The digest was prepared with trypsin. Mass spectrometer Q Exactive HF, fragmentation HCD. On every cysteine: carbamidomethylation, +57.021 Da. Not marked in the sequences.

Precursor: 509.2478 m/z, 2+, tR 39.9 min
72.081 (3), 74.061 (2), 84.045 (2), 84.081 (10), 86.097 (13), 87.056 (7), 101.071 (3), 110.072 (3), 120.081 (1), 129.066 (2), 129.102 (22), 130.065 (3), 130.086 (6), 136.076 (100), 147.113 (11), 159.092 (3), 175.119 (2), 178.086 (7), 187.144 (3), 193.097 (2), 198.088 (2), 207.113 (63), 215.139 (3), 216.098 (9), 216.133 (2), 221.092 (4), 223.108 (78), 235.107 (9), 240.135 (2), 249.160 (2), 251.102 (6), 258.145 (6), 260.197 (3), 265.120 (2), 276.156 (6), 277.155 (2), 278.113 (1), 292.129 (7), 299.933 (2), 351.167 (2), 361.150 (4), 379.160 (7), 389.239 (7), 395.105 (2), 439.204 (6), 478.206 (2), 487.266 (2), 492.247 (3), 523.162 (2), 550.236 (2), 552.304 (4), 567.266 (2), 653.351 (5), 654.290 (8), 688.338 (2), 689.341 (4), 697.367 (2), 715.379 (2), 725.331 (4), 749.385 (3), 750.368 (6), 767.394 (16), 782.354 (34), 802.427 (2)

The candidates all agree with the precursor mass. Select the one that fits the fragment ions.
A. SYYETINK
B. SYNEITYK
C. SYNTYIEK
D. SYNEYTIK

The peptide is SYNTYIEK (C). b and y ions matched: 3 for A, 4 for B, 7 for C and 5 for D.

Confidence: near certain
Fragment matches:
  147.113 y1 +K
  276.156 y2 +E
  389.239 y3 +I
  552.304 y4 +Y
  653.351 y5 +T
  767.394 y6 +N
  251.102 b2 +SY
  129.102 y1-H2O
  130.086 y1-NH3
  258.145 y2-H2O
  749.385 y6-H2O
  750.368 y6-NH3
  223.108 a2
  198.088 int. NT-H2O
  216.098 int. NT
  249.160 int. YI-CO
  265.120 int. TY
  277.155 int. YI
  278.113 int. YN
  361.150 int. YNT-H2O
  379.160 int. YNT
  492.247 int. NTYI
  74.061 imm T
  84.045 imm E-H2O
  84.081 imm K-NH3
  86.097 imm L/I
  87.056 imm N
  136.076 imm Y